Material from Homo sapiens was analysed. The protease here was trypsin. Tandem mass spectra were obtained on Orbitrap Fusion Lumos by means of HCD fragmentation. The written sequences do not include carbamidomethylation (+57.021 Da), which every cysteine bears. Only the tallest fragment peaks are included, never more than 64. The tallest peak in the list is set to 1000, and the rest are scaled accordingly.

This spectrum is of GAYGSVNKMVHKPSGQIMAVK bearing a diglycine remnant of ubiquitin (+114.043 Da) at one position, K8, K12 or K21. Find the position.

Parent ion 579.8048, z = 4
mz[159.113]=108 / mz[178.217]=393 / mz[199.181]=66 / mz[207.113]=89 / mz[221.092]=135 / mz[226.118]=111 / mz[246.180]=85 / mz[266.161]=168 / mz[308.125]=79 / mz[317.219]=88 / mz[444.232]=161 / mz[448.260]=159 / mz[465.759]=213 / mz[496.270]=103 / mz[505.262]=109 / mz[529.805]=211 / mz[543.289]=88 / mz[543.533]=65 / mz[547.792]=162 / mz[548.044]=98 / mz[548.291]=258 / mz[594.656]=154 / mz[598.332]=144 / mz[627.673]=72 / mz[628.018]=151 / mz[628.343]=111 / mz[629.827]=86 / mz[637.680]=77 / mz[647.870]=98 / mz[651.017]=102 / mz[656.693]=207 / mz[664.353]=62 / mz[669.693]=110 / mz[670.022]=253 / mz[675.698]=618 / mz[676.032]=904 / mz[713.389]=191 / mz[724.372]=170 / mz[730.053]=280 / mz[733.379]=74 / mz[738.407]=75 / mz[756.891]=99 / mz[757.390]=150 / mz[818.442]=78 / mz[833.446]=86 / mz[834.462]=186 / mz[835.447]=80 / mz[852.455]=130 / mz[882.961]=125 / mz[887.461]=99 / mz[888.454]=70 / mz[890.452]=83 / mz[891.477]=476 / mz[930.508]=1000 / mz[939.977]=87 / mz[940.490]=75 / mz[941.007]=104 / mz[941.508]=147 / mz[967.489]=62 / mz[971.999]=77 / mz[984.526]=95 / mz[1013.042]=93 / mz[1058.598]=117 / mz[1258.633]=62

Looking at y10(2+) at 529.805, y11(2+) at 598.332 and y13(2+) at 713.389, the match is with K8, not with K12. y9(2+) at 465.759, y10(2+) at 529.805 and y9 at 930.508: consistent with K8, not with K21. Assigned site K8: GAYGSVNK(+114.04)MVHKPSGQIMAVK.

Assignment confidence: 99%
Peak identities: 159.113 y3(2+), 221.092 int YG, 246.180 y2, 266.161 int HK, 308.125 int YGS, 317.219 y3, 448.260 y4, 465.759 y9(2+), 496.270 int MVHK, 529.805 y10(2+), 543.289 int SVNK(+114.04), 547.792 y19(4+), 548.044 y19(4+) isotope, 594.656 y15(3+), 598.332 y11(2+), 627.673 y16(3+), 647.870 y12(2+), 656.693 y17(3+), 675.698 y18(3+), 676.032 y18(3+) isotope, 713.389 y13(2+), 730.053 y19(3+), 733.379 b13-H2O(2+), 833.446 y8, 834.462 y14(2+), 882.961 y15-NH3(2+), 891.477 y15(2+), 930.508 y9, 941.007 y16(2+), 941.508 y16(2+) isotope, 984.526 y17(2+), 1013.042 y18(2+), 1058.598 y10